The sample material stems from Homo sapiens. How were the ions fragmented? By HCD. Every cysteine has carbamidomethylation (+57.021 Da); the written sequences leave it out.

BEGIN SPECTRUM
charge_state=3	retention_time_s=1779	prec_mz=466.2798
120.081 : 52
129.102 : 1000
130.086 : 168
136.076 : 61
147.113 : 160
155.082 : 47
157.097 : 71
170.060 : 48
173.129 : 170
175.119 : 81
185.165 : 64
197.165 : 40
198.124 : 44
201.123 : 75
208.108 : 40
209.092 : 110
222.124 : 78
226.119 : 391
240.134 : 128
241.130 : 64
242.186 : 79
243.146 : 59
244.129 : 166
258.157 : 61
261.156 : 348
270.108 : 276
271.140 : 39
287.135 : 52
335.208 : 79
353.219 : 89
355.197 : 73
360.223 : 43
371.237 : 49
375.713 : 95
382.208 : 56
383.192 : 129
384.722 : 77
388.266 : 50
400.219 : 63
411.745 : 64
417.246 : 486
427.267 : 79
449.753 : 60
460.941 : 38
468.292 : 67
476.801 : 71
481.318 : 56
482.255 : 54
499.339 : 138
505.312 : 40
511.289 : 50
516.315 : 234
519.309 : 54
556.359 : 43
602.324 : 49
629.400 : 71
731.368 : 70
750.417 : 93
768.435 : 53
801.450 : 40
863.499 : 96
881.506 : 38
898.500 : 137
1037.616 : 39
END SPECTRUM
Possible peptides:
- EKLKPGDLVGVNK	0.90
Molecular formula: C62H109N17O19
Calculated mass: 1395.8086 Da
Explained intensity: 61%
Backbone bonds with an ion: 8 of 12
Protein: 26S proteasome regulatory subunit 6A (PSMC3, P17980)
Residues: 143-155
Precursor neutral mass: 1395.818 Da
Annotated peaks: 129.102: y1-H2O+, 130.086: y1-NH3+, 147.113: y1+, 240.134: b2-H2O+, 243.146: y2-H2O+, 244.129: y2-NH3+, 261.156: y2+, 270.108: internal PGD, 271.140: internal GVN, 353.219: b3-H2O+, 360.223: y3+, 375.713: b7-H2O++, 383.192: internal PGDL, 384.722: b7++, 400.219: y4-NH3+, 417.246: y4+, 449.753: y9++, 481.318: b4-H2O+, 516.315: y5+, 519.309: b10++, 629.400: y6+, 750.417: b7-H2O+, 768.435: b7+, 801.450: y8+, 863.499: b8-H2O+, 881.506: b8+, 898.500: y9+, 1037.616: b10+